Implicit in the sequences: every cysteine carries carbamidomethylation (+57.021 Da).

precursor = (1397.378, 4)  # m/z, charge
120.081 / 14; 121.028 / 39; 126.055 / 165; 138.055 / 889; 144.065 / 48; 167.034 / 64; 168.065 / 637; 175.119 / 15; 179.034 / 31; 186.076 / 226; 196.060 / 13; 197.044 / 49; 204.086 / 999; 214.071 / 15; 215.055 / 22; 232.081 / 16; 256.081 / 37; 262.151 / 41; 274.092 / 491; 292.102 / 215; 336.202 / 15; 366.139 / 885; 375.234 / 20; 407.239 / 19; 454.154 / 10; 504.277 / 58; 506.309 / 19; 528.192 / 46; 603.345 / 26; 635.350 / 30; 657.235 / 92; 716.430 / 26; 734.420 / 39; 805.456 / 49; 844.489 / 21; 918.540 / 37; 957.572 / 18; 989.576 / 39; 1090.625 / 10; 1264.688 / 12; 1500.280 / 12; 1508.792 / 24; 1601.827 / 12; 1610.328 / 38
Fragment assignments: imm. F (120.081), ox HexNAc fragment (138.055), ox HexNAc fragment (144.065), ox HexNAc-2H2O (168.065), y1 (175.119), ox HexNAc-H2O (186.076), ox HexNAc (204.086), y2 (262.151), ox NeuAc-H2O (274.092), ox NeuAc (292.102), b3 (336.202), ox HexHexNAc (366.139), y3 (375.234), b4 (407.239), y4 (504.277), b5 (506.309), ox Hex2HexNAc (528.192), y5 (603.345), b6 (635.350), ox HexHexNAcNeuAc (657.235), y6 (716.430), b7 (734.420), b8 (805.456), y7 (844.489), b9 (918.540), y8 (957.572), b10 (989.576), b11 (1090.625), y11 (1264.688), Y0++ (1508.792), Y1++ (1610.328)
Candidate: VVHAVEVALATFNAESN[+2569.9046]GSYLQLVEISR, 0.90
Modifications: an N-glycan of composition HexNAc5Hex6NeuAc2 on N17
Calculated monoisotopic mass: 5585.4712 Da
Explained intensity: 91%
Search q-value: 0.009
Taxon: Bos taurus
Precursor neutral mass: 5585.483 Da
Stretches of unproven order: V1-H3, F12-N17, G18-Y20

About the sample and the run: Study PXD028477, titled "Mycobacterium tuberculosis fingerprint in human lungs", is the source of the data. Organisms in this study: Homo sapiens and Mycobacterium tuberculosis H37Rv. Experimental condition: material: exhaled breath condensate; extract: total protein, trypsin digest. The proteins underwent trypsin digestion. Instrument for these spectra: Q Exactive HF-X.